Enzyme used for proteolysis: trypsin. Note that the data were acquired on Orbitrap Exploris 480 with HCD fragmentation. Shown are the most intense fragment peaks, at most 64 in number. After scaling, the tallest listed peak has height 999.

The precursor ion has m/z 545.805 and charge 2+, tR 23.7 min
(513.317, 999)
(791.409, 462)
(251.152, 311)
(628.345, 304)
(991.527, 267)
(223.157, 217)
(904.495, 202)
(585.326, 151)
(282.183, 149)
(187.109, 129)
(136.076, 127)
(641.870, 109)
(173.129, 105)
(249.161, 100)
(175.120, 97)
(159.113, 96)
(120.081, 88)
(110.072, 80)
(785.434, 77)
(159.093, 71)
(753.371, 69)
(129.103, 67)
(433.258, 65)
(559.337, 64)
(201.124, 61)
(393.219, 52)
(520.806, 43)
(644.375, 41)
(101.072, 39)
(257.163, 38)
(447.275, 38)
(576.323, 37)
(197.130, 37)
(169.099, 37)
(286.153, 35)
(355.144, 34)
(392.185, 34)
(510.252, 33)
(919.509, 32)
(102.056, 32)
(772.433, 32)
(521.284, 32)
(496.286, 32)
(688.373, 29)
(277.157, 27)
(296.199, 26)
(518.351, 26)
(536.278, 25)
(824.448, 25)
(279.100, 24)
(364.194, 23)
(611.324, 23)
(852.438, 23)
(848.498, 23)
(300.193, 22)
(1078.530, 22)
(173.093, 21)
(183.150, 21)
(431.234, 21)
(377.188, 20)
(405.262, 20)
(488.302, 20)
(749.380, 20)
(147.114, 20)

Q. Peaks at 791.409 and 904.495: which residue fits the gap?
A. Gap: 113.086 | Match: leucine or isoleucine (L/I) | Residue mass: 113.084

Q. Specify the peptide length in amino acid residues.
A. 9 residues long.

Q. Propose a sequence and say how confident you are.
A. VSLYDPIQR
Probability: 0.99
Alternative assignments: none in contention

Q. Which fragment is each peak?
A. 513.32 -> y4, 791.41 -> y6, 628.35 -> y5, 991.53 -> y8, 904.50 -> y7, 282.18 -> b3-H2O, 187.11 -> b2, 136.08 -> immonium Y, 173.13 -> int. SL-CO, 249.16 -> int. LY-CO, 175.12 -> y1, 159.11 -> a2, 201.12 -> int. SL, 101.07 -> immonium Q, 257.16 -> y4²⁺, 169.10 -> b2-H2O, 286.15 -> y2-NH3, 392.19 -> int. LYD, 496.29 -> y4-NH3, 277.16 -> int. LY, 279.10 -> int. YD, 611.32 -> y5-NH3, 300.19 -> b3

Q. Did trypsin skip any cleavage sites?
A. It has none.